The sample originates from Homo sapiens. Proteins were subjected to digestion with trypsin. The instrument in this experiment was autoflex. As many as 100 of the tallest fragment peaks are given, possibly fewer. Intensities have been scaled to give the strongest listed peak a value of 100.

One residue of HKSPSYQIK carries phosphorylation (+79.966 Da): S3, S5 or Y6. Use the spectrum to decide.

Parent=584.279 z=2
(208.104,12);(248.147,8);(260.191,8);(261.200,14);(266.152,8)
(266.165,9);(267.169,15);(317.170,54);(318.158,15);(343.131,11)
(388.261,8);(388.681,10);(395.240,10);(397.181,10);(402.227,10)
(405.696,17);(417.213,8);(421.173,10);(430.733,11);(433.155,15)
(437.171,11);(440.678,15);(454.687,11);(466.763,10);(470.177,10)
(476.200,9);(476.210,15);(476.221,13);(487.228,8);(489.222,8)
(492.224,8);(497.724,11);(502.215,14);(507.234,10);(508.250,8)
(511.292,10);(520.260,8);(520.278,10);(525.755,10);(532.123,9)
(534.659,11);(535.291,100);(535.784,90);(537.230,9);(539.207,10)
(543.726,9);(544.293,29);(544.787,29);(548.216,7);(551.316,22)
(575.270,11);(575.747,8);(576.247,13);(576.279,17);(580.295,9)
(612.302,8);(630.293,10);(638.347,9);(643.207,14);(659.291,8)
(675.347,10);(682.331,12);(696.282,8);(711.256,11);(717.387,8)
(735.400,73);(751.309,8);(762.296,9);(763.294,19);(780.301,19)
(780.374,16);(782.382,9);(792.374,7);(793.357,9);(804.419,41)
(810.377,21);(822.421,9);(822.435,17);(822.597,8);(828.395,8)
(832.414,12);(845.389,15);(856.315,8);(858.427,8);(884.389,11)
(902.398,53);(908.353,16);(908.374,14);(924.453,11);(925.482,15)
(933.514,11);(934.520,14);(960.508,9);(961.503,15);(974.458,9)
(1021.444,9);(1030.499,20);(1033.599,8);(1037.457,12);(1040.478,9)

The site turns out to be S3: HKS(ph)PSYQIK. Ion evidence (b_3 at 433.155, y_5 at 638.347 and y_6 at 735.400) fits S3, not S5. The evidence from b_3 at 433.155, y_4 at 551.316 and y_6 at 735.400 fits S3 and not Y6.

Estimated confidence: 0.99
Fragment ions: b_2-H2O 248.147 | b_2 266.165 | y_3 388.261 | b_7-H3PO4++ 405.696 | b_3 433.155 | b_7++ 454.687 | y_8-H3PO4++ 466.763 | int(PSYQ) 476.210 | b_8-H2O++ 502.215 | y_8-NH3++ 507.234 | p-H3PO4++ 535.291 | y_4 551.316 | p-H2O++ 575.270 | y_5 638.347 | b_6-H3PO4 682.331 | y_6-H2O 717.387 | y_6 735.400 | b_6-H2O 762.296 | b_6-NH3 763.294 | b_6 780.301 | y_7-H3PO4 804.419 | b_7-H3PO4 810.377 | y_7-H2O 884.389 | y_7 902.398 | b_7 908.374 | b_8 1021.444 | y_8 1030.499